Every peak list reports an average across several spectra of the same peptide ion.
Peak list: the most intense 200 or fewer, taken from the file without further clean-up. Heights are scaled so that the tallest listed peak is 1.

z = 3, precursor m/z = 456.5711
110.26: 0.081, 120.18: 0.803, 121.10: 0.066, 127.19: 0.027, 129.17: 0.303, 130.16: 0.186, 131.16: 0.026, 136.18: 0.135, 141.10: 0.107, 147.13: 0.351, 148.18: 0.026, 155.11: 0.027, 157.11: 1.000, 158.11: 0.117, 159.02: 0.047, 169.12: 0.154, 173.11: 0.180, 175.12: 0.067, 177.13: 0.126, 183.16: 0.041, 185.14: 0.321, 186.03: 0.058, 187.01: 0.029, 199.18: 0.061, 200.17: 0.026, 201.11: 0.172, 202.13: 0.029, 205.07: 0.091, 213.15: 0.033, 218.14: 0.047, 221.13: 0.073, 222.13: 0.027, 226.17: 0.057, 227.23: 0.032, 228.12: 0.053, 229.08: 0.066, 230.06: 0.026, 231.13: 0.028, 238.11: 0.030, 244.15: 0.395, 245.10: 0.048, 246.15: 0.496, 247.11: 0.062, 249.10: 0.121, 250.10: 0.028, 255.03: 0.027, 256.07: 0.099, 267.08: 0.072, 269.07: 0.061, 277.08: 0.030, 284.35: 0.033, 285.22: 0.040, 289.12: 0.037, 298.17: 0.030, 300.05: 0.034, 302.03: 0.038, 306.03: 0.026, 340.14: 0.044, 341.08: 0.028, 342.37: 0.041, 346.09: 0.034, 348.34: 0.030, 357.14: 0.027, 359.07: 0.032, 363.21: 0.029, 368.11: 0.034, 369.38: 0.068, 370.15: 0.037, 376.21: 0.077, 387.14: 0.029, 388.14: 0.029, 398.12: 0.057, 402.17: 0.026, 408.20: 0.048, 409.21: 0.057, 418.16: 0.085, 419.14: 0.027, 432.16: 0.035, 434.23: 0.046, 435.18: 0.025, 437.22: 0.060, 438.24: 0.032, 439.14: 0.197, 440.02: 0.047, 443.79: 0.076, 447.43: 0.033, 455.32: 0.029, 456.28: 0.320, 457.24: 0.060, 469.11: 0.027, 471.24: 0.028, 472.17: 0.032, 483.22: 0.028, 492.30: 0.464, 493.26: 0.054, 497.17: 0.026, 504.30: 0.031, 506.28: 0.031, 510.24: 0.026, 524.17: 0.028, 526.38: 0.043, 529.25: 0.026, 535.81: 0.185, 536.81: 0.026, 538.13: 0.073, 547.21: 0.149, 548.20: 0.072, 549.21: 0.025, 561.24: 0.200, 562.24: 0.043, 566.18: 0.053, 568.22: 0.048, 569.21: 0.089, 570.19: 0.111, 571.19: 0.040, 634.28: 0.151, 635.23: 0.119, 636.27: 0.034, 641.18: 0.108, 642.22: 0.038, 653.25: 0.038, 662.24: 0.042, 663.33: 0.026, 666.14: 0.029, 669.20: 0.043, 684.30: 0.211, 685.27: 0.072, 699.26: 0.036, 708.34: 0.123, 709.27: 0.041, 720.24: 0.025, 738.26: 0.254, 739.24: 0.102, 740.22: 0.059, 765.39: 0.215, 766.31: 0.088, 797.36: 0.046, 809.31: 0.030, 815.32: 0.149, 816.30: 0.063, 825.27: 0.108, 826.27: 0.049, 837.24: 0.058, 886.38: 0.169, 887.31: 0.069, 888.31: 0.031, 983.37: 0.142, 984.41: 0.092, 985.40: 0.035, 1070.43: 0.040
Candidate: AIISPAMHEGDVK (prob. 99%)
Modified residues: none
Calculated monoisotopic mass: 1366.6915 Da
Share of listed intensity explained: 30%
Bonds covered: 9 of 12
Residues whose order the peaks leave open: A1-I2, M7-H8, G10-D11
Fragment ions: 147.13 y1, 157.11 a2, 185.14 b2, 246.15 y2, 298.17 b3, 418.16 y4, 419.14 y4+i, 492.30 y9(2+), 535.81 y10(2+), 547.21 y5, 548.20 y5+i, 684.30 y6 or b7, 815.32 y7, 816.30 y7+i, 886.38 y8, 887.31 y8+i, 983.37 y9, 984.41 y9+i, 1070.43 y10

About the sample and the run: Species sampled: Zea mays. Acquired with HCD fragmentation. Fragment m/z values are accurate only to about 0.5.